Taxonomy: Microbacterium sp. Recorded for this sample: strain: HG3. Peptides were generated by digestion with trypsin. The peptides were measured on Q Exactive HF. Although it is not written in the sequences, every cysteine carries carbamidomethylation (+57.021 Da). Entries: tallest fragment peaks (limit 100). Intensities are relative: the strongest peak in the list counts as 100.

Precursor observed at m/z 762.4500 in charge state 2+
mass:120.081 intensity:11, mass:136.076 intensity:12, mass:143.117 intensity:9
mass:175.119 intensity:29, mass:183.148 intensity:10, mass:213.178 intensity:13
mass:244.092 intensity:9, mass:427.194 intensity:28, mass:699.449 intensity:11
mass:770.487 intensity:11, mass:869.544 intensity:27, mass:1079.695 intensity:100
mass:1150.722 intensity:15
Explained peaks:
| m/z | ion |
|---|---|
| 1079.695 | y(11) |
| 175.119 | y(1) |
| 427.194 | b(6)-H2O |
| 869.544 | y(9) |
| 1150.722 | y(12) |
| 770.487 | y(8) |
| 699.449 | y(7) |
Sequence: GTSGAAPIVAGVAALIR (strong)
Mods: none
Molecular formula: C67H118N20O20
Calculated monoisotopic mass: 1522.8831 Da
Mass error: +1.5 ppm
Backbone bonds with an ion: 6 of 16
Precursor neutral mass: 1522.885 Da